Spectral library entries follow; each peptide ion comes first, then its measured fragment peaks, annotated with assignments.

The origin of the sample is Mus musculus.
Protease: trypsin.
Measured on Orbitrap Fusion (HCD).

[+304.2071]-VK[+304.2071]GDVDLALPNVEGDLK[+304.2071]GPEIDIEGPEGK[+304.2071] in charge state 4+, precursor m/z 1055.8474
```text
102.881=2%
105.710=2%
105.904=2%
109.561=2%
120.080=3%
141.989=3%
145.444=3%
149.440=4%
149.467=3%
149.504=3%
149.523=3%
149.530=6%
149.540=8%
149.550=15%
149.560=28%
149.570=24%
149.580=14%
149.589=8%
149.599=6%
149.607=4%
149.626=3%
150.188=3%
152.947=3%
166.617=3%
173.495=5%
173.503=9%
178.881=4%
189.893=3%
194.563=4%
202.961=4%
212.103=9% = internal PN
227.102=4% = internal PE
230.170=10%
233.181=8%
305.215=13% = whole tag
375.711=4%
376.287=5% = a1
388.287=8%
404.283=17% = b1
447.291=4%
451.321=21% = y1
465.614=4%
504.821=38% = b4++
508.341=25% = y2
551.313=5%
611.868=51% = b6++
617.666=4%
618.415=8%
643.254=5%
648.725=5%
668.410=38% = b7++
703.441=5%
703.929=98% = b8++
704.431=100% = internal K[+304.2071]GDV
734.437=17% = y4
746.471=8%
760.470=46% = b9++
760.972=52% = b9++ iso1
767.401=10%
777.414=5%
778.462=7%
791.458=30% = y5
866.018=6% = b11++
903.488=5%
920.501=16% = y6
935.531=9%
971.530=5%
975.474=8%
989.565=5%
1033.584=9% = y7
1036.584=8%
1045.603=6% = y14++
1046.099=9% = y14++ iso1
1047.555=6%
1076.535=21%
1131.623=5% = y16++
1132.128=11% = y16++ iso1
1148.613=8% = y8
1157.656=6%
1197.647=6%
1222.719=13% = b6
1342.727=6% = y20-NH3++
1351.733=22%
1355.090=10%
1355.762=11%
1363.660=8%
1406.845=12% = b8
1408.288=5%
1494.714=7%
1519.926=12% = b9
1544.805=6% = y12
1545.819=7% = y12 iso1
1565.817=8%
1670.485=5%
1708.829=7%
1951.007=6%
```
Match confidence: firm, 99%

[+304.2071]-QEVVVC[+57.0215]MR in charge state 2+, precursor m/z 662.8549
```text
110.071=25%
115.491=6%
120.790=6%
136.076=14%
136.985=6%
172.825=8%
173.495=100%
173.505=67%
175.119=48% = y1
186.088=11%
196.343=7%
230.171=19%
233.182=10%
257.123=9%
267.486=7%
283.801=10%
289.133=11% = y2-NH3
305.215=19% = whole tag
332.171=9%
433.275=9% = b1
449.164=16% = y3-NH3
451.321=31%
476.621=12%
476.662=18%
476.699=16%
485.382=8%
530.656=9%
560.926=9%
562.314=12% = b2
606.643=9%
630.384=12%
630.873=38%
760.455=32% = b4
763.395=28% = y6
859.524=18% = b5
892.440=10% = y7
1095.538=17%
1162.571=17%
1163.568=88%
1167.581=81%
1169.587=87%
```
Match confidence: firm, 99%

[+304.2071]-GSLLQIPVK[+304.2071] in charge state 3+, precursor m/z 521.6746
```text
101.071=15% = imm. Q
103.746=1%
110.072=2%
111.048=2%
112.855=2%
115.087=3%
120.081=4%
122.953=2%
136.076=2%
148.249=2%
149.431=2%
149.503=2%
149.522=3%
149.530=4%
149.539=5%
149.549=9%
149.559=17%
149.569=16%
149.579=8%
149.589=5%
149.598=5%
149.607=3%
149.616=3%
149.708=2%
152.373=2%
167.056=4%
167.169=2%
169.134=19% = internal PV-CO
173.502=5%
183.148=2%
197.129=8% = internal PV
211.072=2%
214.155=3% = internal LQ-CO
217.841=2%
227.270=2%
230.171=7%
232.177=3%
233.574=2%
242.150=7% = internal LQ
269.935=2%
274.692=3%
281.680=2%
291.755=2%
299.062=6%
301.061=4%
305.216=5% = whole tag
309.703=4%
311.380=3%
323.324=2%
324.224=26% = y3++
345.222=4%
362.238=4% = b1
388.289=5%
392.939=3%
415.544=2%
431.259=4% = b2-H2O
449.270=25% = b2
450.319=5%
451.321=72% = y1
490.340=3%
534.358=11% = a3
544.341=9% = b3-H2O
548.327=2%
548.378=11%
550.390=30% = y2
560.380=3%
561.352=10%
562.315=2%
562.353=100% = b3
562.403=3%
618.397=4%
646.440=9%
647.443=99% = y3
674.435=3%
675.437=68% = b4
689.435=7%
692.463=12%
760.521=4% = y4
775.502=9% = a5
788.503=7%
802.492=5%
803.496=74% = b5
916.579=4% = b6
960.254=3%
997.702=3%
1215.182=3%
```
Match confidence: firm, 99%

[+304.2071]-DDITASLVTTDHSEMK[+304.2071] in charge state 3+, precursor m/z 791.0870
```text
110.072=41% = imm. H
120.081=7%
136.076=8%
171.077=5%
173.494=10%
173.503=27%
175.119=6%
189.087=9%
201.124=8% = internal SL
215.140=6% = internal IT
225.099=8% = internal HS
230.171=16%
232.177=5%
233.181=10%
242.114=7%
242.150=7%
243.135=23%
246.156=13%
284.161=30% = internal VTT-H2O
302.171=7% = internal VTT
305.215=14% = whole tag
348.258=5%
354.141=5% = internal TDH
356.219=5%
366.200=12%
375.205=7%
376.253=15%
388.289=10%
401.717=16%
403.219=8%
410.723=5%
413.203=10%
419.248=5%
420.241=10% = b1
431.214=27%
445.234=15%
451.285=5%
451.321=100% = y1
454.239=6%
459.246=7% = y5-H2O++
468.252=18% = y5++
477.029=6%
501.776=8%
504.311=10%
508.341=6%
510.793=5%
535.270=22% = b2
544.297=7%
548.374=5%
556.323=5%
564.405=38%
582.363=16% = y2
619.334=6%
625.336=5%
626.814=7% = y8++
631.413=6%
648.354=26% = b3
653.416=8%
695.445=21%
711.405=21% = y3
731.391=10% = b4-H2O
734.513=5%
749.402=12% = b4
773.409=10%
776.410=5% = y11++
785.080=12% = parent-H2O+++
798.435=48% = y4
809.487=25%
819.398=7%
820.438=16% = b5
830.922=6% = b13++
849.427=5%
886.438=5% = b14-H2O++
889.458=30% = b6-H2O
895.441=11% = b14++
907.469=40% = b6
910.535=40%
935.495=15% = y5
948.494=5%
988.544=5%
992.558=5% = a7
1002.542=18% = b7-H2O
1020.558=20% = b7
1031.531=5%
1038.593=31%
1050.522=11% = y6
1071.541=5%
1099.571=5%
1100.589=5%
1105.562=6%
1106.053=20%
1119.619=18% = b8
1134.616=5%
1151.554=6%
1151.678=13%
1220.670=5% = b9
1252.615=21% = y8
1351.679=5% = y9
1436.740=11% = b11
1464.760=5% = y10
```
Match confidence: good, 90%

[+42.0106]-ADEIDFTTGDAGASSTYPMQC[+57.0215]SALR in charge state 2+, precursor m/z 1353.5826
```text
103.740=4%
112.909=4%
114.055=10% = b1
117.291=5%
118.315=4%
120.081=11% = imm. F
136.647=5%
138.055=5%
163.697=5%
173.500=100%
175.120=29% = y1
201.125=6%
203.067=6%
229.083=13% = b2
229.120=10%
231.062=32%
235.108=7%
254.952=6%
259.249=6%
263.104=7%
277.119=12%
288.205=7% = y2
316.114=9%
344.110=85%
344.147=18%
358.126=7% = b3
359.242=7% = y3
378.168=6%
429.200=21%
441.163=10%
446.275=11% = y4
451.322=8%
457.195=61%
459.175=38%
476.830=5%
476.896=9%
476.936=11%
550.214=10%
554.210=10%
572.222=47%
606.305=10% = y5
647.233=10%
719.290=18%
734.365=9% = y6
848.335=9%
887.429=8%
914.455=90%
932.369=7%
962.458=8% = y8
978.452=52%
1029.395=7%
1061.526=31%
1125.523=13% = y9
1127.526=10%
1162.574=15%
1163.576=22%
1226.572=9% = y10
1227.575=9% = y10 iso1
1235.607=8%
1320.628=14%
1321.645=22%
1448.704=10%
1449.697=12%
1848.350=9%
1963.860=8%
```
Match confidence: firm, 99%